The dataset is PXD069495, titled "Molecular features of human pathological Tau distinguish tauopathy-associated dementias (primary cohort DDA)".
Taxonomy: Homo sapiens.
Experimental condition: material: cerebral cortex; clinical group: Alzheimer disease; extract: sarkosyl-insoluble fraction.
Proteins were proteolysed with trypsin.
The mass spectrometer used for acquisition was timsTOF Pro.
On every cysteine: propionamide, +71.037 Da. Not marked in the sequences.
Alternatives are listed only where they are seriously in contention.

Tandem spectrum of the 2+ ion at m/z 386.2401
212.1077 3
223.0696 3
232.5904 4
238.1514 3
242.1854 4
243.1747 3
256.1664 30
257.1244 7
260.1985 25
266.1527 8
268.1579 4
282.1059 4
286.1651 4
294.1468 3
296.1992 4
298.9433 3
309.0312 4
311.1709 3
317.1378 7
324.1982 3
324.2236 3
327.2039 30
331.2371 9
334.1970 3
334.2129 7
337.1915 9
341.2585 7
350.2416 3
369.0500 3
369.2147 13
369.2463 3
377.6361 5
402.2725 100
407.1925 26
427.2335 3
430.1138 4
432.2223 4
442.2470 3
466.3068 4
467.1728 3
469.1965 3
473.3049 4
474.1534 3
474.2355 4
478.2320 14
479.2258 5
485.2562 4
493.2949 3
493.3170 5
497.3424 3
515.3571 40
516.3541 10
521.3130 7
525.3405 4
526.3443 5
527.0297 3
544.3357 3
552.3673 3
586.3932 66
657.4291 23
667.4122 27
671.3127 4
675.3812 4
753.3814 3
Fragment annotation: y2 +IK 260.1985, y3 +A 331.2371, y4 +A 402.2725, y5 +I 515.3571, y6 +A 586.3932, y7 +A 657.4291, b3 +NAA 257.1244, y2-H2O 242.1854, y2-NH3 243.1747, AAI internal 256.1664, AAIA internal 327.2039
ID: NAAIAAIK - 99%
Mods: none
Molecular formula: C34H62N10O10
Share of listed intensity explained: 54%
Protein's organism: Homo sapiens